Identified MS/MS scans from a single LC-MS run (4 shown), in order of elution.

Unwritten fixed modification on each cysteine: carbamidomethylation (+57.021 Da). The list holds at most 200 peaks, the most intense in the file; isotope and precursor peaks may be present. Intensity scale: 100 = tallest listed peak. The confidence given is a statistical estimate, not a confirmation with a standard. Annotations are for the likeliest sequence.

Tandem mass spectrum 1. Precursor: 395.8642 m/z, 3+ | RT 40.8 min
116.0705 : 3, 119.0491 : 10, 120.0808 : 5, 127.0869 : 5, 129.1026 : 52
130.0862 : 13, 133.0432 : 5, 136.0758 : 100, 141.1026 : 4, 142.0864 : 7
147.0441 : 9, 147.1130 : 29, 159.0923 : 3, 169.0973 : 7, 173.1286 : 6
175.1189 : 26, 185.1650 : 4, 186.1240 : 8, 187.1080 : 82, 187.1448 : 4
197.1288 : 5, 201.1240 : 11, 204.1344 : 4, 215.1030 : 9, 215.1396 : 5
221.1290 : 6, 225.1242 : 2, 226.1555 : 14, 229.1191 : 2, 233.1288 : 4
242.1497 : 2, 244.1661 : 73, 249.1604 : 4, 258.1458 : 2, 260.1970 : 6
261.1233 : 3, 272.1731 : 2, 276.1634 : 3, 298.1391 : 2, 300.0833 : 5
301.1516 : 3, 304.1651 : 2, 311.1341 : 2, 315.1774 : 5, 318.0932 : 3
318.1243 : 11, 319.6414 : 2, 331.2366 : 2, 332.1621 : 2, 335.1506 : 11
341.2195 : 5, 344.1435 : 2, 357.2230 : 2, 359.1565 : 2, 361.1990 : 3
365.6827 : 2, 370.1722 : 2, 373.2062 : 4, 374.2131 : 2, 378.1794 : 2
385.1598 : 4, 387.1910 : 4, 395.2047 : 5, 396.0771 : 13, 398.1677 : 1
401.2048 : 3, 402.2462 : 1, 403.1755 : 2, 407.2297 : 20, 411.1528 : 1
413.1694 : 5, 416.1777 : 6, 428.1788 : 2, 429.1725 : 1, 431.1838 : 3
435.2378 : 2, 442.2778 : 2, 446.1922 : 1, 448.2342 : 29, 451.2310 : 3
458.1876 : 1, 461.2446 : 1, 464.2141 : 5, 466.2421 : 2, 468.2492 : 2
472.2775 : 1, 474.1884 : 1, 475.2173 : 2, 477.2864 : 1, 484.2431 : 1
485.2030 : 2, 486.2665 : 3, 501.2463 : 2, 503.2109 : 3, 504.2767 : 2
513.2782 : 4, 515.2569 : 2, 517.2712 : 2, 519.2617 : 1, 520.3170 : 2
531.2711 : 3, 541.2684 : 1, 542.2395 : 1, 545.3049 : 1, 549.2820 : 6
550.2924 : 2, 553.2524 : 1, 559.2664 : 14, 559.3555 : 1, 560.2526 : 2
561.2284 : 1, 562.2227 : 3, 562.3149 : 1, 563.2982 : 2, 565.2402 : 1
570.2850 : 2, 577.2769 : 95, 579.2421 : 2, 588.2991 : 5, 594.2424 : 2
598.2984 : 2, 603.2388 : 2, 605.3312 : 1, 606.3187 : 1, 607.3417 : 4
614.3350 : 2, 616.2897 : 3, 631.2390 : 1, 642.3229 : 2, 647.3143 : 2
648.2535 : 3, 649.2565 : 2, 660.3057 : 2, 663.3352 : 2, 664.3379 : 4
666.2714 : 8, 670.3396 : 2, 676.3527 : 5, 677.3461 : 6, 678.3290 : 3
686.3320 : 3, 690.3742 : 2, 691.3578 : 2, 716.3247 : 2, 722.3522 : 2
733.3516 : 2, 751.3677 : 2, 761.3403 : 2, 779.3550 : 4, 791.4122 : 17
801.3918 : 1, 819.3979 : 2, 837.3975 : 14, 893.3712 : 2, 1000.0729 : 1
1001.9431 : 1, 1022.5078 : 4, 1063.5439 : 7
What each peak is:
  129.1026 y1-H2O+
  130.0862 y1-NH3+
  136.0758 Y immonium
  147.1130 y1+
  226.1555 y2-H2O+
  244.1661 y2+
  300.0833 int(DDS-H2O)
  301.1516 int(GKD)
  318.0932 int(DDS)
  332.1621 b3-NH3+
  359.1565 int(KDD)
  407.2297 y3+
  416.1777 int(GKDD)
  464.2141 b4+
  520.3170 y4+
  561.2284 b5-H2O+
  562.2227 b5-NH3+
  579.2421 b5+
  607.3417 y5+
  648.2535 b6-H2O+
  649.2565 b6-H2O+ iso1
  666.2714 b6+
  761.3403 b7-H2O+
  779.3550 b7+
  819.3979 y7-H2O+
  837.3975 y7+
  1022.5078 y9+
Candidate sequences:
1. YGKDDSLYPK, probability 99%
Elemental formula: C54H80N12O18; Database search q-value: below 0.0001; Order taken from the database: G2-K3

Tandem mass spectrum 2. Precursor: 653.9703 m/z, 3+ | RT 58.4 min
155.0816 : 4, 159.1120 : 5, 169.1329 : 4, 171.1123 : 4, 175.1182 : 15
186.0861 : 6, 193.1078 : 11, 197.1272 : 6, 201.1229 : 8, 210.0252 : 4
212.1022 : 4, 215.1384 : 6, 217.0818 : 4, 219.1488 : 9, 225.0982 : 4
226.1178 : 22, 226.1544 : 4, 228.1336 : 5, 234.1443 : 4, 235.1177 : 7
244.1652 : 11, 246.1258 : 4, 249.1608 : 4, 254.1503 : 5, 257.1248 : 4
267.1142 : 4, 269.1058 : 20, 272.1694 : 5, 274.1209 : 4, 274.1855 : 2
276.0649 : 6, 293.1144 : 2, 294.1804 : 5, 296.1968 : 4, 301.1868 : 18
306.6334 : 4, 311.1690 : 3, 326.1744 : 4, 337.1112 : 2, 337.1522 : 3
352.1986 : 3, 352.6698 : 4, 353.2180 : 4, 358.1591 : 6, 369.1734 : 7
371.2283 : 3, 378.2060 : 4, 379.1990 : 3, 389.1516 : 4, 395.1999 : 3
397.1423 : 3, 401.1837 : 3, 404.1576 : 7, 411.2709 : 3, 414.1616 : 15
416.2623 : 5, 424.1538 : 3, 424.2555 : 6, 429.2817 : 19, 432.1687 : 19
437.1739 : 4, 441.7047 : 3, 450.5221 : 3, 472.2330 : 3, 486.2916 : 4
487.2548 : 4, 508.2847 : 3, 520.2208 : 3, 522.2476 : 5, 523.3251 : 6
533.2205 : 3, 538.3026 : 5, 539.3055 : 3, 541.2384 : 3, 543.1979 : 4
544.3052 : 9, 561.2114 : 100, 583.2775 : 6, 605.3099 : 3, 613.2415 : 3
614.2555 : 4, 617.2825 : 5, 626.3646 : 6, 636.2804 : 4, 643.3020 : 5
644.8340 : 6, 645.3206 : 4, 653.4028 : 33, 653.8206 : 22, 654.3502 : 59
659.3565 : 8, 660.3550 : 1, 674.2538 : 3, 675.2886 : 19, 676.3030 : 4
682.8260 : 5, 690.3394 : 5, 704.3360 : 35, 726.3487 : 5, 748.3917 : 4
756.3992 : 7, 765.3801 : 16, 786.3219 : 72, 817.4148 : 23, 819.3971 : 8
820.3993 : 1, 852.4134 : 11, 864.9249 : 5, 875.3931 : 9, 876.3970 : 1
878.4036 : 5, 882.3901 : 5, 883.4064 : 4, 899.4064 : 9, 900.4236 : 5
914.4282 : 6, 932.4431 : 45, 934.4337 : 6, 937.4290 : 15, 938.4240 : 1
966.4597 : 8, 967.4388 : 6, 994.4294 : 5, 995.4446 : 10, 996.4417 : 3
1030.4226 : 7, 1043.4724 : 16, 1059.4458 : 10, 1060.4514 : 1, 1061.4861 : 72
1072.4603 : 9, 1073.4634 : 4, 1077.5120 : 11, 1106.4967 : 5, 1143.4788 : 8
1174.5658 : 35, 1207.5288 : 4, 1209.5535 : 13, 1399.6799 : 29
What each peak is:
  155.0816 int(GP)
  226.1178 int(PQ)
  226.1544 y2-H2O+
  244.1652 y2+
  246.1258 int(IC-CO)
  269.1058 b2+
  274.1209 int(IC)
  276.0649 int(CD)
  293.1144 int(YE)
  301.1868 y3+
  352.6698 y6++
  358.1591 int(IED)
  404.1576 int(CDK)
  411.2709 y4-H2O+
  414.1616 b3-H2O+
  424.1538 int(MYE)
  429.2817 y4+
  432.1687 b3+
  522.2476 y9-H2O++
  543.1979 b4-H2O+
  544.3052 y5+
  561.2114 b4+
  643.3020 y11-NH3++
  704.3360 y6+
  786.3219 b6+
  817.4148 y7+
  882.3901 b7-NH3+
  899.4064 b7+
  914.4282 y8-H2O+
  932.4431 y8+
  1043.4724 y9-H2O+
  1061.4861 y9+
  1143.4788 b9+
  1174.5658 y10+
  1399.6799 y12+
Candidate sequences:
1. HMYEPQIEDICDKGPK, probability 99%
Elemental formula: C84H130N22O28S2; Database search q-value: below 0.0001; Order taken from the database: H1-M2, P5-Q6, P15-K16

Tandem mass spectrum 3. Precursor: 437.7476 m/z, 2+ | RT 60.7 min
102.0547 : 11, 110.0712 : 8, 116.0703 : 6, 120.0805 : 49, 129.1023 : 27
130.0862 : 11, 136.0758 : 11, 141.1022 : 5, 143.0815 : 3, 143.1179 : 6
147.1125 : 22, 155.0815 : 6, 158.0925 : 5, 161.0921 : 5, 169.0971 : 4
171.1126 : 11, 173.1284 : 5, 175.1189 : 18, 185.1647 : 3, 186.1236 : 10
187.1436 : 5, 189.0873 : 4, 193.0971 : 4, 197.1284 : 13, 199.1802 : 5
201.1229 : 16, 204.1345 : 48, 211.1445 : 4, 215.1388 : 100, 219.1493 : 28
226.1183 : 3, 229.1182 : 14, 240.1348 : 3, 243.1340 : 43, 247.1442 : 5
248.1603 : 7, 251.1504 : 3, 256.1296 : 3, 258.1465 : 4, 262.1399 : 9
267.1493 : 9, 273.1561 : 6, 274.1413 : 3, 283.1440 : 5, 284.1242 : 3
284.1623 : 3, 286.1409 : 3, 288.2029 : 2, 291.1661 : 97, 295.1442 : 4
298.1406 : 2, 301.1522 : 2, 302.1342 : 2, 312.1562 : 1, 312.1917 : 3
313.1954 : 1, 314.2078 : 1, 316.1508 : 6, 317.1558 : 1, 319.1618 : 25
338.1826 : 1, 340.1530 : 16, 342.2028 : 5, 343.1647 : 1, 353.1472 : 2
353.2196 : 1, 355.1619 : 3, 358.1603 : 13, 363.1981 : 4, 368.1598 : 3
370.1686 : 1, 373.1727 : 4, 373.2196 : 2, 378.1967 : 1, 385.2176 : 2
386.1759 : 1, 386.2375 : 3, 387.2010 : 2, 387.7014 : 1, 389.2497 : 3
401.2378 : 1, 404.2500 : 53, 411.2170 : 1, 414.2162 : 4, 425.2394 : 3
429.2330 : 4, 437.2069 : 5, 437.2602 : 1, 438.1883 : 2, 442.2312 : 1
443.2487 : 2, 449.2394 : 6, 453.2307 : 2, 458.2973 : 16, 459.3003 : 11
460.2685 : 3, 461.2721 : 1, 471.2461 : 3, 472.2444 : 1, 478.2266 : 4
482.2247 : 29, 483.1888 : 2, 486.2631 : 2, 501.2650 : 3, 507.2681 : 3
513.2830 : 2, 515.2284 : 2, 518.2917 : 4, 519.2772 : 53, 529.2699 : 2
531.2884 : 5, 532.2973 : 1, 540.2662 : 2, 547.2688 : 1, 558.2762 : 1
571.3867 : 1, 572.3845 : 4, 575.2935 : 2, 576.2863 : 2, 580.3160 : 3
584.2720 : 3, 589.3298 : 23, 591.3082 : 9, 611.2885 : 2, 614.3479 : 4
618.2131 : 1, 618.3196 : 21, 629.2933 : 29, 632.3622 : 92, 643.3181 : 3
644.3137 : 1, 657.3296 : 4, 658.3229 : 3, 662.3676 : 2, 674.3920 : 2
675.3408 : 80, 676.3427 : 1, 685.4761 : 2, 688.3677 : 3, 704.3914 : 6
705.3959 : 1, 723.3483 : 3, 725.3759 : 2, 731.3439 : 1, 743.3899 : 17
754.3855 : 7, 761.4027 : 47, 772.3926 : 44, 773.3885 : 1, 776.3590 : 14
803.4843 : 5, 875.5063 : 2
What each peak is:
  102.0547 E immonium
  129.1023 y1-H2O+
  130.0862 y1-NH3+
  147.1125 y1+
  173.1284 int(IS-CO)
  186.1236 y2-H2O+
  201.1229 int(IS)
  204.1345 y2+
  215.1388 a2+
  229.1182 int(ID)
  240.1348 int(ISG-H2O)
  243.1340 b2+
  258.1465 int(ISG)
  273.1561 y3-H2O+
  274.1413 y3-NH3+
  291.1661 y3+
  298.1406 int(DIS-H2O)
  316.1508 int(DIS)
  317.1558 int(DIS) iso1
  340.1530 int(EID-H2O)
  342.2028 int(IDI)
  358.1603 int(EID)
  373.1727 int(DISG)
  386.2375 y4-H2O+
  404.2500 y4+
  429.2330 p-NH3++
  443.2487 a4+
  453.2307 b4-H2O+
  471.2461 b4+
  501.2650 y5-H2O+
  519.2772 y5+
  614.3479 y6-H2O+
  632.3622 y6+
  743.3899 y7-H2O+
  761.4027 y7+
Candidate sequences:
1. LEIDISGK, probability 99%
Elemental formula: C38H67N9O14; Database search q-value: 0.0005; Order taken from the database: none

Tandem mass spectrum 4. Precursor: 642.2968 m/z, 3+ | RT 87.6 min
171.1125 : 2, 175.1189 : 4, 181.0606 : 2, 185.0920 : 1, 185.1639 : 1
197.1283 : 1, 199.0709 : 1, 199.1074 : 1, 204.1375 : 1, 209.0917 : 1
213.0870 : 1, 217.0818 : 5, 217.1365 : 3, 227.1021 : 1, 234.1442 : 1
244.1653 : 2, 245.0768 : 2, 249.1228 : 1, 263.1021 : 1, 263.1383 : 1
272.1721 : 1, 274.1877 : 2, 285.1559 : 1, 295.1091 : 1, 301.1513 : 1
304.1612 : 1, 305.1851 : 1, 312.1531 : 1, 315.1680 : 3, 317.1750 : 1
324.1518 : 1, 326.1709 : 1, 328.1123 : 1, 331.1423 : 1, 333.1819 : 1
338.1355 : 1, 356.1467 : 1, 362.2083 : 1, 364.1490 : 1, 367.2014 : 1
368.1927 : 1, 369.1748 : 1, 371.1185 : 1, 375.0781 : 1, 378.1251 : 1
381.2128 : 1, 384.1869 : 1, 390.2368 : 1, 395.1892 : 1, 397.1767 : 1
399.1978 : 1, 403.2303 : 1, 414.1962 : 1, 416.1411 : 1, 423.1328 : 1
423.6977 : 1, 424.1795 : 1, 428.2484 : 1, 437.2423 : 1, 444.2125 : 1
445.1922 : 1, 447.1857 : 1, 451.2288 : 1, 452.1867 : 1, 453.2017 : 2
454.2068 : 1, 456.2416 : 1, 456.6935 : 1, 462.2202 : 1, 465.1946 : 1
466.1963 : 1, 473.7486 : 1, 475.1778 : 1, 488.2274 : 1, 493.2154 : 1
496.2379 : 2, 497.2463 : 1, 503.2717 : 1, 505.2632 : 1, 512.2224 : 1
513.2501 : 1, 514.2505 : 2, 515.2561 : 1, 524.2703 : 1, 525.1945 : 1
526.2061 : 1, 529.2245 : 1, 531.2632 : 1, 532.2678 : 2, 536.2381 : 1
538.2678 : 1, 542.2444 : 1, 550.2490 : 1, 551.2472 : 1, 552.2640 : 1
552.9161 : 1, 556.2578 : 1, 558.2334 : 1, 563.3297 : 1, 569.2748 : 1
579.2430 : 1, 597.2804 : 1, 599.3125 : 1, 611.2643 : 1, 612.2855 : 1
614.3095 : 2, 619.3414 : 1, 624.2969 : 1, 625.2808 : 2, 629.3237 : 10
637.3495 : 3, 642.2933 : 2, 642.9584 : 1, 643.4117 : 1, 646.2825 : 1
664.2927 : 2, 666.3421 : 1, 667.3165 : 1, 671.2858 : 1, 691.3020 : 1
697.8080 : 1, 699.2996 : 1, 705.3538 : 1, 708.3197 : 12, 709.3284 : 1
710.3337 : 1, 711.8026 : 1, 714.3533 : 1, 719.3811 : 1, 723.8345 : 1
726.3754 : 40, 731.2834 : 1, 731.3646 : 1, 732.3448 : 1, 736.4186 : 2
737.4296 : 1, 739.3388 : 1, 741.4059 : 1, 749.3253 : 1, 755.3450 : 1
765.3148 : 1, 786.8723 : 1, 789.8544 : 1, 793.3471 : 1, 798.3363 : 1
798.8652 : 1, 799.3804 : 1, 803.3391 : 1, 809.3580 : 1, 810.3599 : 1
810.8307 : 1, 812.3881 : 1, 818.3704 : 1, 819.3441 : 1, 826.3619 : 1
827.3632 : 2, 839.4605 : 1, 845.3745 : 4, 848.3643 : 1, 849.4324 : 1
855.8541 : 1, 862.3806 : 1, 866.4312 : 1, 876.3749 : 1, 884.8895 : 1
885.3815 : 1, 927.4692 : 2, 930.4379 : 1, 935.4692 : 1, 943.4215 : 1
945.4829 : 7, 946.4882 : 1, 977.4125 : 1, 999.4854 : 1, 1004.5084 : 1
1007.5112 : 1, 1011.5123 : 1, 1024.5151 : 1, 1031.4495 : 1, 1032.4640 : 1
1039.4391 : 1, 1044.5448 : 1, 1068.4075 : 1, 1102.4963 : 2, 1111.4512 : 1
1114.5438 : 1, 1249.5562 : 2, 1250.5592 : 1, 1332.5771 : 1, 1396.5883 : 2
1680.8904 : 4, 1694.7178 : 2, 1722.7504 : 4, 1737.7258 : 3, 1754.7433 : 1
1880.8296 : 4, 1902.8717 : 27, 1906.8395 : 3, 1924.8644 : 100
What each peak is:
  175.1189 y1+
  274.1877 y2+
  301.1513 b3+
  315.1680 y5++
  338.1355 int(PEE-H2O)
  356.1467 int(PEE)
  364.1490 int(TFD)
  384.1869 b4-H2O+
  403.2303 y3+
  423.1328 int(FDC)
  437.2423 int(LPPE)
  465.1946 int(TTFD)
  466.1963 int(TTFD) iso1
  525.1945 int(FDFD)
  531.2632 b5-H2O+
  532.2678 y4+
  542.2444 y13+++
  552.2640 int(PPEEV)
  629.3237 y5+
  642.2933 p+++
  646.2825 b6-H2O+
  664.2927 b6+
  726.3754 y6+
  793.3471 b7-H2O+
  839.4605 y7+
  999.4854 y8+
  1068.4075 b9-H2O+
  1924.8644 p+
Candidate sequences:
1. AQTTFDFDCLPPEEVR, probability 90%
Elemental formula: C84H125N21O29S; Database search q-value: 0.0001; Order taken from the database: A1-T3, T4-D6, F7-D8

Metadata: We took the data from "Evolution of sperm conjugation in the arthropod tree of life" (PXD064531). Proteolytic enzyme: trypsin. The experiment used Orbitrap Fusion Lumos as its mass spectrometer.